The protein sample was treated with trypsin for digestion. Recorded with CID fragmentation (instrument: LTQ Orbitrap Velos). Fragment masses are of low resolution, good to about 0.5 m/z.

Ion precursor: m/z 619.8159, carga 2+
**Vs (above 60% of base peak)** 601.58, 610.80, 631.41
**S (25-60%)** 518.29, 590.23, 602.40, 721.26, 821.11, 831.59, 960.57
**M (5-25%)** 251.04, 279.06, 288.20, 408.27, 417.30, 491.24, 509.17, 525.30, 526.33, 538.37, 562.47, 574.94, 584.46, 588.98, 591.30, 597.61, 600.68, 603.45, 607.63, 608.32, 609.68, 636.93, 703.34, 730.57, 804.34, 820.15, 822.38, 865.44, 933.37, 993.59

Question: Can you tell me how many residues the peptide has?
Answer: The peptide has 10 residues.

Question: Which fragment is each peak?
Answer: {"251.04": "a2+", "279.06": "b2+", "288.20": "y2+", "408.27": "b3+", "417.30": "y3+", "491.24": "b4-H2O+", "509.17": "b4+", "518.29": "y4+", "562.47": "y9++", "590.23": "b5-H2O+", "591.30": "b5-H2O+ iso1", "608.32": "b5+", "610.80": "p-H2O++", "631.41": "y5+", "703.34": "b6-H2O+", "721.26": "b6+", "730.57": "y6+", "804.34": "b7-H2O+", "822.38": "b7+", "831.59": "y7+", "933.37": "b8-H2O+", "960.57": "y8+"}

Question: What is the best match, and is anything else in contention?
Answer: DYETVLTELR
Chance of being right: 99%

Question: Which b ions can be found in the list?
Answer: b2, b3, b4, b5, b6 and b7.

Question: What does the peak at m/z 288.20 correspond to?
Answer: m/z 288.20 corresponds to y2+, i.e. the last 2 residues (LR), charge 1+.

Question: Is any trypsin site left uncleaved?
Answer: Count: 0.

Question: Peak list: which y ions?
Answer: y2, y3, y4, y5, y6, y7, y8 and y9.